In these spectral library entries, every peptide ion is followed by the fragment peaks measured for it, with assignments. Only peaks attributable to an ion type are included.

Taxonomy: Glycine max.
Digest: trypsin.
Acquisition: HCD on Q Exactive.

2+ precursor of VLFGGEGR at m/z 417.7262
72.082 : 704 = imm V
86.097 : 651 = imm L/I
120.081 : 434 = imm F
158.092 : 20 = y1-NH3
175.119 : 75 = y1
185.165 : 1000 = a2
205.097 : 24 = internal-FG
213.159 : 305 = b2
232.140 : 115 = y2
233.164 : 100 = internal-LF-CO
244.092 : 19 = internal-GGE
261.159 : 18 = internal-LF
311.651 : 26 = y6 2+
475.226 : 494 = y5
605.266 : 21 = y6-NH3
622.294 : 866 = y6
735.376 : 70 = y7
P(correct): 99%